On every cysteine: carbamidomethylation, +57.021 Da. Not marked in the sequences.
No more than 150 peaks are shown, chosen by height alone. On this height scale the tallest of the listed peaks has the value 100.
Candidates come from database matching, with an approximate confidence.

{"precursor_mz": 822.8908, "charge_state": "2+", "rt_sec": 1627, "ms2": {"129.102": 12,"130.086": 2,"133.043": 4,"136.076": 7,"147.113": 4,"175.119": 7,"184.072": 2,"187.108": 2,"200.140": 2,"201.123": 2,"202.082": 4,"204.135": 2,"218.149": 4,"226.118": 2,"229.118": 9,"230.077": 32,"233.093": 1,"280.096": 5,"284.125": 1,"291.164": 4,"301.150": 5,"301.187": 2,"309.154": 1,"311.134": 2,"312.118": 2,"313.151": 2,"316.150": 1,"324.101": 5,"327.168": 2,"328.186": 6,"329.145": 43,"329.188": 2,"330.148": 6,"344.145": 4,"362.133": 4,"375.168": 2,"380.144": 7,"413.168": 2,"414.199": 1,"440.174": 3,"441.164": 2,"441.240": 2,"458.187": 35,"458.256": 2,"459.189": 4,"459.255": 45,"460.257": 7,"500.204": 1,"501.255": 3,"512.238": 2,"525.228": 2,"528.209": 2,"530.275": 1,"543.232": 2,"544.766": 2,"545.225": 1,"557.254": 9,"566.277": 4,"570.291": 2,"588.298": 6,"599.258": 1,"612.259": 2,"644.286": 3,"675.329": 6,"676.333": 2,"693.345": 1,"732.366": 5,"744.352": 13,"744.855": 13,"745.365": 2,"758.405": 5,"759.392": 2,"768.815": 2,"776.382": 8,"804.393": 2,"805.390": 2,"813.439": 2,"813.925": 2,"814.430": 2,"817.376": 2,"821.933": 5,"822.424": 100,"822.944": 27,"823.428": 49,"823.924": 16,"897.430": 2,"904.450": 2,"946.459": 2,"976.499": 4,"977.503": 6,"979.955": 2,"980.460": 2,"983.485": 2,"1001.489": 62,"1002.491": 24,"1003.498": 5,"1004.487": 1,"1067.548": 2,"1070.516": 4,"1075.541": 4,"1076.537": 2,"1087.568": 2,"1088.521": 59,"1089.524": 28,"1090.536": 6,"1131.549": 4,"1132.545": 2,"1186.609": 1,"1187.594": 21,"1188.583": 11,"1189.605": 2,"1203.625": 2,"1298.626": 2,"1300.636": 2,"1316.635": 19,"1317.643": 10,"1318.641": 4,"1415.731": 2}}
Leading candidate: NDVEVSPQTSEPGSAK
Assignment confidence: secure
Modifications: none | Monoisotopic mass: 1643.7639 Da | Error: +1.9 ppm | Intensity explained: 58% | Cleavages seen: 11 of 15 | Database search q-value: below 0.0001 | Protein: SUMO-activating enzyme subunit (A0A7M7PYL7) | Residues: 580-595 | Organism: Nasonia vitripennis | Order not fixed by the main ion series: N1-D2, P7-Q8, P12-S14
Peak annotations: 1001.489 is y10+; 1088.521 is y11+; 459.255 is y5+; 329.145 is b3+; 458.187 is b4+; 230.077 is b2+; 1089.524 is y11+ isotope; 1002.491 is y10+ isotope; 1187.594 is y12+; 1316.635 is y13+; 129.102 is y1-H2O+; 1317.643 is y13+ isotope; 229.118 is internal-VE; 557.254 is b5+; 776.382 is y8+; 460.257 is y5+ isotope; 1090.536 is y11+ 2nd isotope; 330.148 is b3+ isotope; 675.329 is y7+; 328.186 is internal-VEV; 588.298 is y6+; 1003.498 is y10+ 2nd isotope; 301.150 is a3+; 218.149 is y2+; 147.113 is y1+; 202.082 is a2+; 1070.516 is y11-H2O+; 344.145 is internal-DVE; 1318.641 is y13+ 2nd isotope; 459.189 is b4+ isotope; 501.255 is y10++; 440.174 is b4-H2O+; 644.286 is b6+; 983.485 is y10-H2O+; 313.151 is internal-SPQ; 329.188 is internal-VEV isotope; 441.164 is b4-NH3+; 226.118 is internal-PQ; 312.118 is b3-NH3+; 1298.626 is y13-H2O+; 201.123 is y2-NH3+; 130.086 is y1-NH3+; 544.766 is y11++; 200.140 is y2-H2O+; 327.168 is internal-PQT; 570.291 is y6-H2O+; 187.108 is internal-VS; 441.240 is y5-H2O+; 311.134 is b3-H2O+; 676.333 is y7+ isotope; 284.125 is internal-EPG; 414.199 is internal-SPQT; 309.154 is internal-PQT-H2O; 316.150 is internal-EVS

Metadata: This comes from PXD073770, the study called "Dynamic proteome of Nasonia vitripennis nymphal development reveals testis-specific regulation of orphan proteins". The sample material stems from Nasonia vitripennis. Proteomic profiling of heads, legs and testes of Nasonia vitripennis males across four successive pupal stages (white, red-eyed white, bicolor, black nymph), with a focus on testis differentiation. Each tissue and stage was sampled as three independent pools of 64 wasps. Cleaved with trypsin. Measured on Q Exactive HF.